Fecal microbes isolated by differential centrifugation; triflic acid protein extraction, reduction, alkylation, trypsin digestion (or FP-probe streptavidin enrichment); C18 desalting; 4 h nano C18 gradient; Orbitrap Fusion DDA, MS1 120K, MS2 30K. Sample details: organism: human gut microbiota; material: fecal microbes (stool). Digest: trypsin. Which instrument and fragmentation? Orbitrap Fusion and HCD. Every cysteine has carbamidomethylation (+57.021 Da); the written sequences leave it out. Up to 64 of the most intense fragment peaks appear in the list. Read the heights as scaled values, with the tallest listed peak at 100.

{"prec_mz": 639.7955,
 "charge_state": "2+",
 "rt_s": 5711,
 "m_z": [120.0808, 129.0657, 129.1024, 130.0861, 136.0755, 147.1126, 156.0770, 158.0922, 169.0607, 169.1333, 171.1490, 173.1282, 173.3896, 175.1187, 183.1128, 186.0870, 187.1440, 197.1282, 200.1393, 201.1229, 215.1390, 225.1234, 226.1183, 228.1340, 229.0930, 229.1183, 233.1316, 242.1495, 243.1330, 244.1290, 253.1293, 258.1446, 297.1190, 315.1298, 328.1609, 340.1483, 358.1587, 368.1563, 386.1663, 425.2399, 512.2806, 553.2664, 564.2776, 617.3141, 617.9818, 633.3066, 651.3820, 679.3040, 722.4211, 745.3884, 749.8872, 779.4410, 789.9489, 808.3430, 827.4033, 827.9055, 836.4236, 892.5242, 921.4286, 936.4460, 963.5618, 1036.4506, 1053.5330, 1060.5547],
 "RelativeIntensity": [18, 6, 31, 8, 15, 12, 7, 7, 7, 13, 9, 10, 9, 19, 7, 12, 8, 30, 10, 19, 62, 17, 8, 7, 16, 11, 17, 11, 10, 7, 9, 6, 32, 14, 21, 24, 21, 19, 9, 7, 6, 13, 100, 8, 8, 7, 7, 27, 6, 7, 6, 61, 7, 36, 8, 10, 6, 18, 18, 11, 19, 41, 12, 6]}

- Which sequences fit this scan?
  EIDLEDPYER
P(correct): 0.99
Also possible: none close

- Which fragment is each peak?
  Imm-Y 136.0755, y1-NH3+ 158.0922, y1+ 175.1187, a2+ 215.1390, b2-H2O+ 225.1234, b2+ 243.1330, b3-H2O+ 340.1483, b3+ 358.1587, y4+ 564.2776, y5+ 679.3040, y6+ 808.3430, y7+ 921.4286, y8+ 1036.4506

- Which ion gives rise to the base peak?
  That peak, m/z 564.2776, is y4+: the last 4 residues (PYER), charge 1+.